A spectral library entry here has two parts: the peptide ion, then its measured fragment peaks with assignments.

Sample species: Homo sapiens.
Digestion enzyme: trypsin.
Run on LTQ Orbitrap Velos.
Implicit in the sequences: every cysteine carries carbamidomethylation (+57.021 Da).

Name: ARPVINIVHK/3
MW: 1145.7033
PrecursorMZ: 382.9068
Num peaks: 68
120.082 8
129.103 12 y(1)-H2O
130.089 6 y(1)-NH3
131.120 6
136.080 7
147.114 6 y(1)
170.091 6
175.121 8
211.117 7 b(2)-NH3
226.124 6
228.139 15
237.136 11
242.152 20
249.123 10
255.183 7
274.159 7
277.123 12
280.161 5
284.172 20 y(2)
293.077 6
326.208 7 b(6)++
346.958 12
364.981 13
377.238 12 parent-NH3+++
396.273 16 a(4)
424.264 100 b(4)
424.289 12
425.210 11
439.223 10
446.246 13
446.281 7
456.250 7
464.251 7
489.270 36
496.329 23 y(4)
501.269 9
506.313 7
517.285 9
524.285 45
537.344 18 b(5)
537.368 7
538.278 20
548.288 6
566.310 8
593.352 18 y(5)-NH3
610.347 7
610.372 22 y(5)
611.354 9
611.394 9
618.308 9
622.347 6
635.321 7
649.319 9
650.389 6
651.378 27
651.398 26 b(6)
651.427 16
652.346 20
666.333 6
706.398 4
720.310 27
723.447 9 y(6)
734.443 3
748.404 8
764.489 6 b(7)
764.707 8
776.436 5
863.523 2
P(correct): 99%